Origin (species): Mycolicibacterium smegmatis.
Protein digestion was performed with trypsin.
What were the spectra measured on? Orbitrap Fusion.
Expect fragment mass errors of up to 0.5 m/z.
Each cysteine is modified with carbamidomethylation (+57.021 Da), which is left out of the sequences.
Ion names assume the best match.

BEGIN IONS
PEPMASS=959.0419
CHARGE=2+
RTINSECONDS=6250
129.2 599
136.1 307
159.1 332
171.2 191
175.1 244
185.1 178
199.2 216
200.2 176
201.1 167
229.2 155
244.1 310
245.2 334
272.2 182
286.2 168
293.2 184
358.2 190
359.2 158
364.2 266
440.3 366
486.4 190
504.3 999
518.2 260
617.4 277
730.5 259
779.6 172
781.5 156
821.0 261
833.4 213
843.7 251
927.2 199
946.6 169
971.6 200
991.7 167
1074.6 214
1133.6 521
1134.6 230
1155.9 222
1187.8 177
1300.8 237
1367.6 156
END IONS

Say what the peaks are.
y4 (504.3) | y5 (617.4) | y6 (730.5) | y7 (843.7) | y8 (971.6) | y10 (1155.9) | b4 (518.2) | b7 (833.4) | b8 (946.6) | b9 (1074.6) | b10 (1187.8) | b11 (1300.8) | y1-H2O (129.2) | y8 2+ or y4-H2O (486.4)

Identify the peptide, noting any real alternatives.
FEKLDEALQIILPM(ox)LK (almost certain)

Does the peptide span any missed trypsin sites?
Uncut after K3; total 1.

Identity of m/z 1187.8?
The peak at m/z 1187.8 is assigned to b10, which represents the first 10 residues (FEKLDEALQI), charge 1+.